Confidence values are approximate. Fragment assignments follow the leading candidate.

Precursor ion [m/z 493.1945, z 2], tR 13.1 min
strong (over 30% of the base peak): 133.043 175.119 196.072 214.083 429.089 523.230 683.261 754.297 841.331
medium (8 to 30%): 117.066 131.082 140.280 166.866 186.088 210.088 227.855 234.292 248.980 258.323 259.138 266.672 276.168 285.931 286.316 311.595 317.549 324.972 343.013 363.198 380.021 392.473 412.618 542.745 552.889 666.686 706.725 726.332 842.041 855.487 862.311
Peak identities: 175.119 y1 +R, 276.168 y2 +T, 363.198 y3 +S, 523.230 y4 +C(cam), 683.261 y5 +C(cam), 754.297 y6 +A, 841.331 y7 +S, 259.138 y2-NH3, 214.083 b3-H2O, 117.066 a2, 133.043 Imm-C(cam)
Best hit: GSSAC(cam)C(cam)STR (0.99)
Modifications: carbamidomethylation on C5 and carbamidomethylation on C6
Elemental formula: C34H60N14O16S2
Matched intensity: 54%
Bonds covered: 7 of 8
Protein: NADPH oxidase 2 (CYBB, P04839)
Measured neutral mass: 984.374 Da
Order not fixed by the main ion series: G1-S2

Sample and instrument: The sample under study is from Homo sapiens. Conditions of this sample: clinical group: histologically normal; time: adult; material: monocytes; extract: SDS-PAGE gel protein fractionation; method: gel fractionation, LTQ Orbitrap Velos; fraction: 28. The enzyme used for digestion was trypsin. MS2 fragmentation method: HCD.